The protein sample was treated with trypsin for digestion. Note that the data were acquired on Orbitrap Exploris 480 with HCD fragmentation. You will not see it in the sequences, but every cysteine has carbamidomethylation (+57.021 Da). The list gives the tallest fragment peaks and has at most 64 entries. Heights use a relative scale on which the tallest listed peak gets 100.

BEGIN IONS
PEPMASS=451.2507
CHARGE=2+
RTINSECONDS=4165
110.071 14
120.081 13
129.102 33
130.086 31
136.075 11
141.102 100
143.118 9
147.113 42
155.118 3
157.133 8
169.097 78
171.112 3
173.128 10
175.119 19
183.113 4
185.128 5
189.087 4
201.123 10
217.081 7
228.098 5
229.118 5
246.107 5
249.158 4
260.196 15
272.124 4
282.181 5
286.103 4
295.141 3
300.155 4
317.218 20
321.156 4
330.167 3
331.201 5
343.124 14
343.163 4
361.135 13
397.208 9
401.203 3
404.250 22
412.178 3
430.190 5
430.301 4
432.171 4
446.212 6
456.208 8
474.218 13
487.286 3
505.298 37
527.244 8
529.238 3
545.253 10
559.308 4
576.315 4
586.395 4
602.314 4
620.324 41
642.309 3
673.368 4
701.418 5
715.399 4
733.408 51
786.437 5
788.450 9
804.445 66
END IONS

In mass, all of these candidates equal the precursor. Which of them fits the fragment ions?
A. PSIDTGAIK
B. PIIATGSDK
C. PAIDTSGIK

(C)
Count the b and y ions that match: 4 for A, 2 for B and 12 for C.

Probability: 99%
Fragment assignments: y1 = 147.113, y2 = 260.196, y3 = 317.218, y4 = 404.250, y5 = 505.298, y6 = 620.324, y7 = 733.408, y8 = 804.445, b2 = 169.097, b3 = 282.181, b4 = 397.208, b7 = 642.309, y1-H2O = 129.102, y1-NH3 = 130.086, y5-H2O = 487.286, y6-H2O = 602.314, y7-H2O = 715.399, y8-H2O = 786.437, a2 = 141.102, int GI-CO = 143.118, int AI-CO = 157.133, int GI = 171.112, int AI = 185.128, int TS = 189.087, int ID-CO = 201.123, int DT = 217.081, int TSG-H2O = 228.098, int ID = 229.118, int TSG = 246.107, int AID = 300.155, int IDT = 330.167, int DTSG = 361.135, int AIDT = 401.203